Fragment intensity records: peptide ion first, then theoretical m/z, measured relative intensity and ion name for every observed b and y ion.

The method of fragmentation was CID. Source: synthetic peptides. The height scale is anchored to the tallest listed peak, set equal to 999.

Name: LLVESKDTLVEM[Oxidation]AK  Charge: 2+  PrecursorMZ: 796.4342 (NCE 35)
227.175 44 <b2>
326.244 71 <b3>
365.185 135 <y3>
393.224 2 <b7++>
404.218 3 <y7++>
455.286 103 <b4>
494.228 276 <y4>
500.290 8 <b9++>
525.779 44 <y9++>
542.318 91 <b5>
569.295 215 <y10++>
593.296 358 <y5>
614.345 31 <b11++>
633.816 224 <y11++>
670.413 116 <b6>
683.350 999 <y12++>
687.863 32 <b12++>
706.380 174 <y6>
723.381 45 <b13++>
739.892 252 <y13++>
785.440 250 <b7>
807.428 250 <y7>
886.488 91 <b8>
922.455 765 <y8>
999.572 185 <b9>
1050.550 314 <y9>
1098.641 277 <b10>
1137.582 635 <y10>
1227.683 153 <b11>
1266.625 301 <y11>
1365.693 140 <y12>
1374.719 57 <b12>
1445.756 57 <b13>
1478.777 3 <y13>

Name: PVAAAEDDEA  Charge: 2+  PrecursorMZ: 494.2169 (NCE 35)
197.128 13 <b2>
219.098 29 <y2>
268.166 45 <b3>
334.124 37 <y3>
339.203 61 <b4>
410.240 185 <b5>
449.151 999 <y4>
539.282 806 <b6>
578.194 101 <y5>
649.231 37 <y6>
654.309 89 <b7>
720.268 50 <y7>
769.336 132 <b8>
791.305 3 <y8>
890.374 2 <y9>
898.379 453 <b9>

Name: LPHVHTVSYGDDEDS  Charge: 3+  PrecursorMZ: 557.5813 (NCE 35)
211.144 38 <b2>
221.077 62 <y2>
224.139 2 <b4++>
292.669 7 <b5++>
343.193 31 <b6++>
348.203 9 <b3>
350.119 11 <y3>
392.727 89 <b7++>
436.243 38 <b8++>
447.271 32 <b4>
465.146 32 <y4>
517.775 94 <b9++>
580.173 7 <y5>
584.330 13 <b5>
603.799 121 <b11++>
612.736 11 <y11++>
637.195 14 <y6>
661.312 269 <b12++>
662.270 36 <y12++>
685.378 14 <b6>
725.833 999 <b13++>
730.800 27 <y13++>
779.326 9 <y14++>
783.347 812 <b14++>
784.446 31 <b7>
800.258 12 <y7>
871.478 16 <b8>
887.290 28 <y8>
986.359 14 <y9>
1034.542 2 <b9>
1087.406 1 <y10>
1091.563 1 <b10>

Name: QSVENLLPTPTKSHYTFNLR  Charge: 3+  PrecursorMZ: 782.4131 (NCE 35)
275.161 2 <y4++>
288.203 8 <y2>
315.166 17 <b3>
402.246 26 <y3>
407.216 6 <y6++>
444.209 23 <b4>
475.746 28 <y7++>
519.262 66 <y8++>
549.314 55 <y4>
583.309 68 <y9++>
650.362 180 <y5>
671.336 19 <b6>
682.359 335 <y11++>
698.378 27 <b13++>
732.883 127 <y12++>
781.410 49 <y13++>
813.425 218 <y6>
837.952 999 <y14++>
848.439 46 <b15++>
881.473 16 <b8>
894.494 300 <y15++>
950.484 141 <y7>
951.515 436 <y16++>
972.497 13 <b17++>
982.520 7 <b9>
1016.037 330 <y17++>
1029.518 4 <b18++>
1037.516 241 <y8>
1079.573 3 <b10>
1086.060 11 <b19++>
1109.087 27 <y19++>
1165.611 22 <y9>
1180.621 3 <b11>
1266.659 8 <y10>
1308.716 5 <b12>
1363.712 25 <y11>
1395.748 2 <b13>
1464.759 2 <y12>
1561.812 7 <y13>

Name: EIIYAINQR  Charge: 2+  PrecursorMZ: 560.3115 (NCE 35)
175.119 44 <y1>
243.134 228 <b2>
265.656 3 <y4++>
301.174 2 <y5++>
303.178 97 <y2>
356.218 177 <b3>
382.706 219 <y6++>
417.220 999 <y3>
439.248 397 <y7++>
495.790 22 <y8++>
519.281 107 <b4>
530.305 731 <y4>

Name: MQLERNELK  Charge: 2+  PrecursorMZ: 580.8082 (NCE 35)
260.106 321 <b2>
260.197 321 <y2>
329.671 2 <b5++>
330.195 4 <y5++>
373.190 44 <b3>
386.692 5 <b6++>
389.239 6 <y3>
394.717 3 <y6++>
451.213 110 <b7++>
451.259 110 <y7++>
502.233 26 <b4>
503.282 30 <y4>
507.755 27 <b8++>
515.288 58 <y8++>
658.334 29 <b5>
659.383 124 <y5>
772.377 33 <b6>
788.426 104 <y6>
901.420 999 <b7>
901.510 999 <y7>
1014.504 430 <b8>
1029.569 14 <y8>

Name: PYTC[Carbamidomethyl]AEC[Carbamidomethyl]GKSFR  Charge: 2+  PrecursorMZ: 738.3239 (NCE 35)
261.123 85 <b2>
322.187 55 <y2>
362.171 116 <b3>
409.219 282 <y3>
442.208 11 <y7++>
477.727 25 <y8++>
522.202 57 <b4>
534.218 13 <b9++>
537.314 193 <y4>
557.742 102 <y9++>
577.734 21 <b10++>
593.239 56 <b5>
594.336 224 <y5>
608.266 999 <y10++>
651.268 16 <b11++>
689.798 355 <y11++>
722.281 163 <b6>
754.366 396 <y6>
882.312 55 <b7>
883.409 393 <y7>
939.333 18 <b8>
954.446 341 <y8>
1067.428 166 <b9>
1114.477 291 <y9>
1154.460 26 <b10>
1215.525 396 <y10>
1301.529 54 <b11>
1378.588 35 <y11>

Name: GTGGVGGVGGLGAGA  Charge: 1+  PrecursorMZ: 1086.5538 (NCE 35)
372.188 11 <b5>
388.219 13 <y5>
429.209 15 <b6>
445.241 41 <y6>
486.231 9 <b7>
502.262 192 <y7>
585.299 72 <b8>
601.330 110 <y8>
642.321 61 <b9>
658.352 168 <y9>
699.342 46 <b10>
715.373 434 <y10>
812.426 379 <b11>
814.442 161 <y11>
869.448 149 <b12>
871.463 161 <y12>
928.485 475 <y13>
940.485 558 <b13>
997.506 999 <b14>
1029.532 18 <y14>

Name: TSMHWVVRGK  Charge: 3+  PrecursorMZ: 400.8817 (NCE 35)
147.113 8 <y1>
180.621 1 <y3++>
189.087 76 <b2>
204.134 9 <y2>
229.097 3 <b4++>
230.156 8 <y4++>
279.690 12 <y5++>
320.127 4 <b3>
322.136 13 <b5++>
360.235 21 <y3>
371.671 15 <b6++>
372.729 85 <y6++>
421.205 5 <b7++>
441.259 213 <y7++>
457.186 26 <b4>
459.304 101 <y4>
499.255 66 <b8++>
506.779 999 <y8++>
527.766 21 <b9++>
550.295 376 <y9++>
558.372 44 <y5>
643.266 7 <b5>
742.334 3 <b6>
744.452 59 <y6>
881.510 2 <y7>